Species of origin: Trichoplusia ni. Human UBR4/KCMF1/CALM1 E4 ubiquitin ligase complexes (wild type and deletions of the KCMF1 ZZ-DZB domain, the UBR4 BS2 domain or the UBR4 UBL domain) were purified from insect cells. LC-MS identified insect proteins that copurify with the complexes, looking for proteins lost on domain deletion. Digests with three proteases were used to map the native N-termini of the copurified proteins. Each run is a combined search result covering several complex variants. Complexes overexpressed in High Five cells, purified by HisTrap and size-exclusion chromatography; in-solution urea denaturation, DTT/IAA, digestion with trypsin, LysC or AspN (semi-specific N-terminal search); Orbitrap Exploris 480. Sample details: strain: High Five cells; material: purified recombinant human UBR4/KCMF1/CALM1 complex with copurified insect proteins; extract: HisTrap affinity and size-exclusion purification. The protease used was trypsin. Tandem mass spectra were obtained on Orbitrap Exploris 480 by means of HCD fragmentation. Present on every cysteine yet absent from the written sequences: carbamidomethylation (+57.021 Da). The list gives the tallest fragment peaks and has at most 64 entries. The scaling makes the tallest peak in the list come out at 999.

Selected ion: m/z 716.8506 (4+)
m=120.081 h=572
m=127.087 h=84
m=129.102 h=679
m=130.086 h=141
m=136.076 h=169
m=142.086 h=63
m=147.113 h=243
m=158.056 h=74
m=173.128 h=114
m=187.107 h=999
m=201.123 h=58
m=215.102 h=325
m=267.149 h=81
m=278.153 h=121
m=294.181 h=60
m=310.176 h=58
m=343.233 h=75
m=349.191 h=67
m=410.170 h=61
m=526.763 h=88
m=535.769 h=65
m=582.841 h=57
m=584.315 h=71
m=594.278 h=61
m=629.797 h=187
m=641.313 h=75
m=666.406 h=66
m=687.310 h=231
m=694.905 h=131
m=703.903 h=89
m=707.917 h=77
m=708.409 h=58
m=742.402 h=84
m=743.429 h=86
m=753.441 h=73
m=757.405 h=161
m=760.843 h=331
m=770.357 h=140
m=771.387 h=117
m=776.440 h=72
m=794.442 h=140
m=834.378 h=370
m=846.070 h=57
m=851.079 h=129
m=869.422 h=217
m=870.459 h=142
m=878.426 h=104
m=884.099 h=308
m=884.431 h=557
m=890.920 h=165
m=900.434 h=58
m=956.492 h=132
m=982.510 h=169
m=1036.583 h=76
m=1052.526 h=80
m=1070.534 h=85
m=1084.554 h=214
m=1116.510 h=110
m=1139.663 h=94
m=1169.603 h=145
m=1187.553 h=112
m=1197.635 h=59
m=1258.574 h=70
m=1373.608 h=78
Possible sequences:
* DVVNRPGFAQLFFDAASEEREHAMK - near certain
Modified residues: none | Molecular formula: C126H190N36O39S | Calculated mass: 2863.3712 Da | Precursor error: +0.7 ppm | Cleavages seen: 16 of 24 | From protein: Ferritin heavy chain (Fer1HCH, A0A7E5WTY7) | Taxon: Trichoplusia ni | Stretches of unproven order: D1-V2, N4-R5, P6-A9, S17-E18, R20-H22
Annotated peaks:
m=120.081 h=572 F immonium
m=127.087 h=84 unassigned
m=129.102 h=679 y1-H2O
m=130.086 h=141 y1-NH3
m=136.076 h=169 unassigned
m=142.086 h=63 unassigned
m=147.113 h=243 y1
m=158.056 h=74 unassigned
m=173.128 h=114 unassigned
m=187.107 h=999 a2
m=201.123 h=58 unassigned
m=215.102 h=325 b2
m=267.149 h=81 unassigned
m=278.153 h=121 y2
m=294.181 h=60 unassigned
m=310.176 h=58 unassigned
m=343.233 h=75 unassigned
m=349.191 h=67 y3
m=410.170 h=61 int(FFD)
m=526.763 h=88 unassigned
m=535.769 h=65 unassigned
m=582.841 h=57 unassigned
m=584.315 h=71 b5
m=594.278 h=61 y10^2+
m=629.797 h=187 y11^2+
m=641.313 h=75 unassigned
m=666.406 h=66 unassigned
m=687.310 h=231 y12^2+
m=694.905 h=131 unassigned
m=703.903 h=89 unassigned
m=707.917 h=77 unassigned
m=708.409 h=58 unassigned
m=742.402 h=84 unassigned
m=743.429 h=86 unassigned
m=753.441 h=73 unassigned
m=757.405 h=161 unassigned
m=760.843 h=331 y13^2+
m=770.357 h=140 unassigned
m=771.387 h=117 y6
m=776.440 h=72 unassigned
m=794.442 h=140 unassigned
m=834.378 h=370 y14^2+
m=846.070 h=57 unassigned
m=851.079 h=129 y22^3+
m=869.422 h=217 unassigned
m=870.459 h=142 unassigned
m=878.426 h=104 unassigned
m=884.099 h=308 y23^3+
m=884.431 h=557 y23^3+ iso1
m=890.920 h=165 y15^2+
m=900.434 h=58 y7
m=956.492 h=132 b9
m=982.510 h=169 unassigned
m=1036.583 h=76 unassigned
m=1052.526 h=80 unassigned
m=1070.534 h=85 unassigned
m=1084.554 h=214 b10
m=1116.510 h=110 y9
m=1139.663 h=94 unassigned
m=1169.603 h=145 unassigned
m=1187.553 h=112 y10
m=1197.635 h=59 b11
m=1258.574 h=70 y11
m=1373.608 h=78 y12